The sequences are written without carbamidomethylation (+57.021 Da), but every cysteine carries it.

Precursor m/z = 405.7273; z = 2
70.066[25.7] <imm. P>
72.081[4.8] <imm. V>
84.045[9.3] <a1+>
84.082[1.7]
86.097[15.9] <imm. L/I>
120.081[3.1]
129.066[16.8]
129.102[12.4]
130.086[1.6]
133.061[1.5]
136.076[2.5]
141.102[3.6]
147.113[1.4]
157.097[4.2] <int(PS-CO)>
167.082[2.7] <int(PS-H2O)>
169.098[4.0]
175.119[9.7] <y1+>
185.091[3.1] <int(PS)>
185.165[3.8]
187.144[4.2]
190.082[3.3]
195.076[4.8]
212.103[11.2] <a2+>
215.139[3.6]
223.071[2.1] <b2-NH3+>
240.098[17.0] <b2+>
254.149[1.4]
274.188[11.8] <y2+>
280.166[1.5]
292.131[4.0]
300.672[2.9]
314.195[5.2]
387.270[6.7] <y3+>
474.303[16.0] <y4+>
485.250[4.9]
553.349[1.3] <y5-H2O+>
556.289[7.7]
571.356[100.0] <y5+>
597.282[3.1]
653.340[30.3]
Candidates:
* [Gln->pyro-Glu]-QQPSIVR	very high, 99%
Calculated mass: 809.4396 Da
Precursor error: +0.6 ppm
Bonds covered: 5 of 6
Order not fixed by the main ion series: Q1-Q2

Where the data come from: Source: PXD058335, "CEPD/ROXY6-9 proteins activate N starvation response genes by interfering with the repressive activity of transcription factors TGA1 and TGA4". Organism(s): Arabidopsis thaliana. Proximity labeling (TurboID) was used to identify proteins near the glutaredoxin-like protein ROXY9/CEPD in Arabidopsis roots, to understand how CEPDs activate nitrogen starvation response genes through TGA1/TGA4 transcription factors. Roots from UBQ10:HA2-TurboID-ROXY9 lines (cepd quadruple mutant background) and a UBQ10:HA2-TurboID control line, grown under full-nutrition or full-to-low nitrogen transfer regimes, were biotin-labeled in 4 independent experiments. The sample: strain: Col-0; material: root; treatment: biotin 150 µM, 1 h; extract: streptavidin pull-down of biotinylated proteins. The sample was digested using trypsin. The instrument in this experiment was Q Exactive HF. Multiply charged fragments may be listed at their singly charged m/z, since the data were charge-deconvoluted.